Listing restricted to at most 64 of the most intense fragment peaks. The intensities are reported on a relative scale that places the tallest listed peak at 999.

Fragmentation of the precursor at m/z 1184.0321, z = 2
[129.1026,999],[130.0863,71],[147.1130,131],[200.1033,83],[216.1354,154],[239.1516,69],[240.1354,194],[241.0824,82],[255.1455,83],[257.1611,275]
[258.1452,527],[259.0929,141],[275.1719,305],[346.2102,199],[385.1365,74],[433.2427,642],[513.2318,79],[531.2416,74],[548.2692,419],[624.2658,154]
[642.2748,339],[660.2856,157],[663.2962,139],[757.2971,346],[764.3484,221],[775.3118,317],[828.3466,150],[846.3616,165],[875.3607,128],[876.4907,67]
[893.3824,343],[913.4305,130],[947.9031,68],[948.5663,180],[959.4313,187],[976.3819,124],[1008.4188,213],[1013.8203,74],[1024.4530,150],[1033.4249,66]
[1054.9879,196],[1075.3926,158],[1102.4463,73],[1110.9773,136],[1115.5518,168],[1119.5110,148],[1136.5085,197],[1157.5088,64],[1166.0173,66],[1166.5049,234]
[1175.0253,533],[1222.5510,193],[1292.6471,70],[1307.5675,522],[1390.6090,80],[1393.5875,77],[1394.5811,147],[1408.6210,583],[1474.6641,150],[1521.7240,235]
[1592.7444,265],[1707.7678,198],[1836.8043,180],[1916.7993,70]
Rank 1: EEGSKEDALTGNKDETDDSAQK (high, 99%)
Modified residues: none
Precursor mass error: +5.9 ppm
Species: Treponema denticola
Order not shown by the fragments: G3-K5, G11-N12
Explained peaks:
m/z 129.1026: y1-H2O
m/z 130.0863: y1-NH3
m/z 147.1130: y1
m/z 200.1033: int AQ
m/z 216.1354: int SK
m/z 241.0824: b2-H2O
m/z 257.1611: y2-H2O
m/z 258.1452: y2-NH3
m/z 259.0929: b2
m/z 275.1719: y2
m/z 346.2102: y3
m/z 385.1365: b4-H2O
m/z 433.2427: y4
m/z 513.2318: b5-H2O
m/z 531.2416: b5
m/z 548.2692: y5
m/z 642.2748: b6-H2O
m/z 660.2856: b6
m/z 663.2962: y6
m/z 757.2971: b7-H2O
m/z 764.3484: y7
m/z 775.3118: b7
m/z 828.3466: b8-H2O
m/z 846.3616: b8
m/z 893.3824: y8
m/z 959.4313: b9
m/z 1008.4188: y9
m/z 1054.9879: y20++
m/z 1102.4463: b21-NH3++
m/z 1110.9773: b21++
m/z 1119.5110: y21++
m/z 1136.5085: y10
m/z 1175.0253: precursor-H2O++
m/z 1307.5675: y12
m/z 1390.6090: y13-H2O
m/z 1408.6210: y13
m/z 1474.6641: b14
m/z 1521.7240: y14
m/z 1592.7444: y15
m/z 1707.7678: y16
m/z 1836.8043: y17
m/z 1916.7993: b18-H2O

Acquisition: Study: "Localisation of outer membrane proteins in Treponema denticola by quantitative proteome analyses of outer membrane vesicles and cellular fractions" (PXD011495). The sample was prepared from Treponema denticola ATCC 35405. Sample conditions: strain: ATCC 35405. The peptides come from proteins digested with trypsin. The instrument was Q Exactive, and the fragmentation method was HCD.